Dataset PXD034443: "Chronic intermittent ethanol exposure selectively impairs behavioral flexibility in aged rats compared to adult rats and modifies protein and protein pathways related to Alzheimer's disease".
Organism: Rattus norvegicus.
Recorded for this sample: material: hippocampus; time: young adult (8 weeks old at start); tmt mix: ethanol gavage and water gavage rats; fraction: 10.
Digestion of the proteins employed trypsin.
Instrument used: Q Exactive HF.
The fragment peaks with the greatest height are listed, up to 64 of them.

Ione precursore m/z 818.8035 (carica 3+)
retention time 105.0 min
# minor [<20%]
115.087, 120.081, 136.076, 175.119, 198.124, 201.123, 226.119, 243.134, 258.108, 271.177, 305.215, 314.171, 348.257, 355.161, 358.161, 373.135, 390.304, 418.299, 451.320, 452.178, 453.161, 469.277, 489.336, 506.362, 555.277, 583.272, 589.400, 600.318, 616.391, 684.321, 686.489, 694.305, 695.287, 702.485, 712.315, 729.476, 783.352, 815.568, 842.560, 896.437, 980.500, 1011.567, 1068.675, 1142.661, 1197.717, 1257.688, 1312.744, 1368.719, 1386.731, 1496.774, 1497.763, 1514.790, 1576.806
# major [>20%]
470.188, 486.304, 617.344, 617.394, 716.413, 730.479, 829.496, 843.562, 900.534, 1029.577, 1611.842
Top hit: [TMTpro]-IAQLLPQEDLEALVMPTLR
Match probability: 0.99
PTMs: a TMTpro tag on the N-terminus
Chemical formula: C104[13C]7H189N25[15N]2O32S
Intensity explained: 92%
Backbone bonds with an ion: 16 of 18
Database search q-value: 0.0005
Observed mass: 2453.389 Da
Residues the ladder does not order: P16-L18
Annotated peaks:
175.12 → y1
486.30 → y4
617.34 → y5
716.41 → y6
829.50 → y7
900.53 → y8
1029.58 → y9
1142.66 → y10
1257.69 → y11
1386.73 → y12
1514.79 → y13
1611.84 → y14
418.30 → b1
489.34 → b2
617.39 → b3
730.48 → b4
843.56 → b5
1068.68 → b7
1197.72 → b8
1312.74 → b9
271.18 → y2-NH3
469.28 → y4-NH3
600.32 → y5-NH3
1011.57 → y9-H2O
1368.72 → y12-H2O
1496.77 → y13-H2O
1497.76 → y13-NH3
390.30 → a1
589.40 → a3
702.49 → a4
815.57 → a5
198.12 → internal PQ-CO
226.12 → internal PQ
243.13 → internal LE
258.11 → internal QE
314.17 → internal LEA
355.16 → internal PQE
358.16 → internal EDL
373.14 → internal QED
470.19 → internal PQED
583.27 → internal PQEDL
712.32 → internal PQEDLE
305.22 → cleaved tag